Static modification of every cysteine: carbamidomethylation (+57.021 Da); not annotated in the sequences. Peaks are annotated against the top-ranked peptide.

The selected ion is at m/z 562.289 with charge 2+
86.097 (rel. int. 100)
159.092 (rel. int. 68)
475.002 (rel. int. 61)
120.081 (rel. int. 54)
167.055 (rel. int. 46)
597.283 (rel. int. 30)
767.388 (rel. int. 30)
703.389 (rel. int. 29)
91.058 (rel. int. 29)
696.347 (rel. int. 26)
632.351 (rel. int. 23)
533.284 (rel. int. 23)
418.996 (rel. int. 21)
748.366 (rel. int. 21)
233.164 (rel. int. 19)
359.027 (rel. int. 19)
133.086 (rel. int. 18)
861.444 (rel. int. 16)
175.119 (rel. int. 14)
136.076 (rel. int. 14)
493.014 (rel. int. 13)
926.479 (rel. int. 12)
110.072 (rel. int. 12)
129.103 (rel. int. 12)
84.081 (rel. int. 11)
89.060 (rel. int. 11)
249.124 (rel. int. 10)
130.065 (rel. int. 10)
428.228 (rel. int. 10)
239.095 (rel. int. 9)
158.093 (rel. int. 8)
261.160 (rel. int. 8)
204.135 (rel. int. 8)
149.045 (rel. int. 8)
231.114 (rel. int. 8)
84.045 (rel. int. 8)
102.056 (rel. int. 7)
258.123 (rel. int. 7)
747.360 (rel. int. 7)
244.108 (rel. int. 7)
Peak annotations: 175.12 -> y1 +R | 597.28 -> y5 | 696.35 -> y6 +V | 767.39 -> y7 +A | 428.23 -> b4 | 158.09 -> y1-NH3 | 533.28 -> y5-CH4SO | 632.35 -> y6-CH4SO | 703.39 -> y7-CH4SO | 244.11 -> GW internal | 258.12 -> WA internal | 86.10 -> imm. L/I | 120.08 -> imm. F | 159.09 -> imm. W
Peptide call: LGWAVGM[+15.9949]AFR (confidence 90%)
Molecular formula: C52H78N14O12S | Theoretical neutral mass: 1122.5644 Da | Share of listed intensity explained: 51% | Bond coverage: 4 of 9 | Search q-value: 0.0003 | Observed mass: 1122.563 Da

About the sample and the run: Source species: Pseudomonas aeruginosa BWHPSA046. The sample: strain: PAO1; material: total cell lysate; extract: streptavidin enrichment of desthiobiotin-clicked proteins. Digestion protease: trypsin. The data come from Q Exactive Plus. Charge deconvolution was applied to those fragments whose charge was readable.